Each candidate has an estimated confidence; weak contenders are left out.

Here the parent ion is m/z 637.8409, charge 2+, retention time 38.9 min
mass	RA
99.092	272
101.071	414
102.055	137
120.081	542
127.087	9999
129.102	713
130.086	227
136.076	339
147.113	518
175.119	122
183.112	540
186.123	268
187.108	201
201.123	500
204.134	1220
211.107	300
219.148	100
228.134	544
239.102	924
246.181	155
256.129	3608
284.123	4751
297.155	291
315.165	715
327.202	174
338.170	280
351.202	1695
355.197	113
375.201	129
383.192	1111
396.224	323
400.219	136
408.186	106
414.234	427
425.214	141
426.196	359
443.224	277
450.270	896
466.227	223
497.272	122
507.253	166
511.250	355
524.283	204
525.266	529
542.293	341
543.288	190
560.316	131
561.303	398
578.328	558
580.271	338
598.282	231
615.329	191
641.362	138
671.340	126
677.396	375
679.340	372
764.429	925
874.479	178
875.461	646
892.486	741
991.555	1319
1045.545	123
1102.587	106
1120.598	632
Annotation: {"y1": 147.11, "y2": 204.13, "y3": 351.20, "y4": 450.27, "y5": 578.33, "y6": 677.40, "y7": 764.43, "y8": 892.49, "y9": 991.56, "y10": 1120.60, "b2": 284.12, "b3": 383.19, "b4": 511.25, "b5": 598.28, "y1-H2O": 129.10, "y1-NH3": 130.09, "y2-H2O": 186.12, "y2-NH3": 187.11, "y5-NH3": 561.30, "y8-H2O": 874.48, "y8-NH3": 875.46, "y10-H2O": 1102.59, "b5-H2O": 580.27, "b6-H2O": 679.34, "a1": 127.09, "a2": 256.13, "a3": 355.20, "internal-VQ": 228.13, "internal-VQS-H2O": 297.16, "internal-VQS": 315.17, "internal-VQV": 327.20, "internal-QVF": 375.20, "internal-VQSV": 414.23, "internal-QSVQ": 443.22, "imm(Q)": 101.07, "imm(E)": 102.06, "imm(F)": 120.08}
Peptide: [Carbamidomethyl]-PEVQSVQVFGK
P(correct): 85%
Calculated monoisotopic mass: 1273.6667 Da; Precursor error: +0.5 ppm; Explained intensity: 84%; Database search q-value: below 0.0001; Source protein: 40S ribosomal protein S16 (PHATRDRAFT_17519, B7FPK3); Residues: 2-12; Organism: Phaeodactylum tricornutum

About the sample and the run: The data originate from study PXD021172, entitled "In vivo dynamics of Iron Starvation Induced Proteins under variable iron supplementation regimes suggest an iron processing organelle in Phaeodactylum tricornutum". Derived from Phaeodactylum tricornutum. Sample details: material: cells. Cleavage enzyme: trypsin. Instrument: Q Exactive Plus.